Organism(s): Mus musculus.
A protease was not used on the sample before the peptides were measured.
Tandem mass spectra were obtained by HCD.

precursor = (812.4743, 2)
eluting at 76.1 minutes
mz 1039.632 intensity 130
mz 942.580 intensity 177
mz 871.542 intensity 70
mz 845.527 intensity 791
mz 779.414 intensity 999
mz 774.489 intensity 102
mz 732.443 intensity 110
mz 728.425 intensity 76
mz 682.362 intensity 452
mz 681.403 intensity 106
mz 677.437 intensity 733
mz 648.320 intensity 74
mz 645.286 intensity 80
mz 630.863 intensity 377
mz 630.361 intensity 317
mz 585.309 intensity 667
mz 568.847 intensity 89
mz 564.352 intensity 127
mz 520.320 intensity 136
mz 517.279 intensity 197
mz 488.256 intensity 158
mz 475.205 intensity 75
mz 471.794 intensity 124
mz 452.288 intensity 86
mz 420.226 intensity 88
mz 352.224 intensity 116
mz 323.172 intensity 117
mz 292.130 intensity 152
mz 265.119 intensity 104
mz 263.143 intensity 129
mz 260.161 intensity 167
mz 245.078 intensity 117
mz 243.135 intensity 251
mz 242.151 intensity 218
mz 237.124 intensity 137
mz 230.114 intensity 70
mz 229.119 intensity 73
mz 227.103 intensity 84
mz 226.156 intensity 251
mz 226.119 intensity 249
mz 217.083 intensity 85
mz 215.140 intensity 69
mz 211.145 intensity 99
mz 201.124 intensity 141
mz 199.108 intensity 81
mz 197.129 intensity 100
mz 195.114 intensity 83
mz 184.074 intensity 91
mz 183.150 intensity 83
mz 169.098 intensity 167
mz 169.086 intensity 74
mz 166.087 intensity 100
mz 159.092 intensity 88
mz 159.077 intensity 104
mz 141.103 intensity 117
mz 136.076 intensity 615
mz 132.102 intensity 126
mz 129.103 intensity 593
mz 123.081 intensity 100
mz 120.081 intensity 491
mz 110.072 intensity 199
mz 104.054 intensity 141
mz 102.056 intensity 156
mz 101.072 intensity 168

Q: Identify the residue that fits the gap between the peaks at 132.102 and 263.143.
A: Observed difference: 131.041. Matching residue: methionine (M). Residue mass: 131.040.

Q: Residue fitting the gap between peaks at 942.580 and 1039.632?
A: The peaks are 97.052 apart, matching proline (P) with residue mass 97.053.

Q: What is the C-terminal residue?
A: L/I = leucine or isoleucine.

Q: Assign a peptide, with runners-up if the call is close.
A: {"PAPKGPALLPPPPQML": "firm"}

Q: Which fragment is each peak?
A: 132.102 is y1 +L, 263.143 is y2 +M, 488.256 is y4 +PQ, 585.309 is y5 +P, 682.362 is y6 +P, 779.414 is y7 +P, 728.425 is y14^2+, 169.098 is b2 +PA, 732.443 is b8, 845.527 is b9 +L, 942.580 is b10 +P, 471.794 is b10^2+, 1039.632 is b11 +P, 520.320 is b11^2+, 568.847 is b12^2+ +P, 681.403 is b14^2+ +PQ, 141.103 is a2, 226.119 is int GPA, 323.172 is int PPQ, 420.226 is int PPPQ, 517.279 is int PPPPQ, 564.352 is int PKGPAL, 648.320 is int PPPPQM, 101.072 is imm. Q, 104.054 is imm. M

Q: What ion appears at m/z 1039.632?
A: At m/z 1039.632 the ion is b11, which denotes the first 11 residues (PAPKGPALLPP), charge 1+.

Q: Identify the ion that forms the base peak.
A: The ion at m/z 779.414 is y7, corresponding to the last 7 residues (PPPPQML), charge 1+.

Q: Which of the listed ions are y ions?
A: y1, y2, y4, y5, y6, y7 and y14.